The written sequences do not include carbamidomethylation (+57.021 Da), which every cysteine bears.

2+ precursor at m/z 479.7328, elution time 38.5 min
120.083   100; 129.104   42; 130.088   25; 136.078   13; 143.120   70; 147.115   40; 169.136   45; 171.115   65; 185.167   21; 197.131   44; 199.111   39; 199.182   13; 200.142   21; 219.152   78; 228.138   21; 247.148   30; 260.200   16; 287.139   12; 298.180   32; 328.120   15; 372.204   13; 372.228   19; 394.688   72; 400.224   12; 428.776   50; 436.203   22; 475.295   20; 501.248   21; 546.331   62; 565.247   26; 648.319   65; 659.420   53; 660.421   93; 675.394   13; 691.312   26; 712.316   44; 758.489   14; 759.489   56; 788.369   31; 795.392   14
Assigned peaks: 436.203 [y4] | 565.247 [y5 +E] | 712.316 [y6 +F] | 247.148 [b2 +VF] | 219.152 [a2] | 120.083 [imm. F]
Candidates, best first:
* VFFEGGM[+15.9949]R - probable
Formula: C43H63N11O12S | Theoretical neutral mass: 957.4378 Da | Matched intensity: 20% | Backbone bonds with an ion: 3 of 7 | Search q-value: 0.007 | Observed mass: 957.451 Da | Stretches of unproven order: V1-F2, G5-R8

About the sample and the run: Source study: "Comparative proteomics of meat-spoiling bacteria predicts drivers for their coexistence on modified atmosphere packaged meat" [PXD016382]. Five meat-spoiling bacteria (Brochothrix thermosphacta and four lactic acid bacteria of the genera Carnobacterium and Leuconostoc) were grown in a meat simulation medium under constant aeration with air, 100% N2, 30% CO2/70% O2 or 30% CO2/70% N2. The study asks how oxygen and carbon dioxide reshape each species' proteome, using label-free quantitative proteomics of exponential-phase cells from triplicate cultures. The sample: material: bacterial cells; medium: meat simulation medium; time: exponential growth phase. The digest was prepared with trypsin. These are HCD spectra acquired on Q Exactive HF-X.